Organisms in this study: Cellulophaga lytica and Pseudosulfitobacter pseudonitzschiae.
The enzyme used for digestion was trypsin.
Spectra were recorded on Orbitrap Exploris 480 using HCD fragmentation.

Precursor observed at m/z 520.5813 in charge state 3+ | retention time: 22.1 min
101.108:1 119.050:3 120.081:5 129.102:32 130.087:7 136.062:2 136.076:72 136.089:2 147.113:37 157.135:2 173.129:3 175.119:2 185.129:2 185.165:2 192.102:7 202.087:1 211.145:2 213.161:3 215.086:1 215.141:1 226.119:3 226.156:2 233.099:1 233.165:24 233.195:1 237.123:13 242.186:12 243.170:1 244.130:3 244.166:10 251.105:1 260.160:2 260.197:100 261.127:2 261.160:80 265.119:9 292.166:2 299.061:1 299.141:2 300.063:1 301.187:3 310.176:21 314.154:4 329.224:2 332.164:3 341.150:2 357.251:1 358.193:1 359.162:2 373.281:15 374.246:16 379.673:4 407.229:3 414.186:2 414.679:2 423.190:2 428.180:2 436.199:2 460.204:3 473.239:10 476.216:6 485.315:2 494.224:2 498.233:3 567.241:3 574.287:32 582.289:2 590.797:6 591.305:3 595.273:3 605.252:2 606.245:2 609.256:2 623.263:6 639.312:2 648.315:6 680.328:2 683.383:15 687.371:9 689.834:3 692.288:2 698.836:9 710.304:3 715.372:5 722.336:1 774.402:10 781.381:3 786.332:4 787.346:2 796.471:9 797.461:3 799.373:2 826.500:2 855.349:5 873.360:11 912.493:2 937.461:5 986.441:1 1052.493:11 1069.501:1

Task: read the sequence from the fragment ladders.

With a charge of 3+, the precursor at m/z 520.5813 amounts to 1558.722 Da as a neutral molecule.

The y ions, taken from the C-terminus, build up from water plus a proton (19.018):
y1 147.113: +128.095 = K
y2 310.176: +163.063 = Y
y3 473.239: +163.063 = Y
y4 574.287: +101.048 = T
y5 687.371: +113.084 = L/I
y6 774.402: +87.031 = S
y7 937.461: +163.059 = Y
y8 1052.493: +115.032 = D
Delta mass, final y ion to intact peptide (MH+): 507.24 = unidentified residues

b series read N-terminus first; origin at a proton (1.007):
b2 265.119: +264.112 = perhaps T + Y (order unknown)
b 623.263: +358.144 = unidentified residues
b 786.332: +163.069 = Y
b 873.360: +87.028 = S
b 986.441: +113.081 = L/I

The complement of y 1052.493 lies 243.12 from b 265.119: perhaps D + K, or R + S (order unknown)

From these steps alone: [264.112 Da][243.12 Da]DYSLTYYK. Each L may be isoleucine.

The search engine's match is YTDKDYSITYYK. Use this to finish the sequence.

264.112: YT, 264.111 by calculation
243.12: DK, 243.122 by calculation
Its calculated mass is 1558.719 Da, and the precursor gives 1558.722.

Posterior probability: 99%
What each peak is: 147.113 is y1; 310.176 is y2; 473.239 is y3; 237.123 is y3(2+); 574.287 is y4; 687.371 is y5; 774.402 is y6; 937.461 is y7; 1052.493 is y8; 590.797 is y9(2+); 648.315 is y10(2+); 698.836 is y11(2+); 265.119 is b2; 623.263 is b5; 786.332 is b6; 873.360 is b7; 986.441 is b8; 129.102 is y1-H2O; 130.087 is y1-NH3; 292.166 is y2-H2O; 582.289 is y9-NH3(2+); 639.312 is y10-H2O(2+); 689.834 is y11-H2O(2+); 605.252 is b5-H2O; 606.245 is b5-NH3; 855.349 is b7-H2O; 428.180 is b7-H2O(2+); 595.273 is a5; 460.204 is int TDKD; 494.224 is int KDYS; 101.108 is imm(K); 136.076 is imm(Y)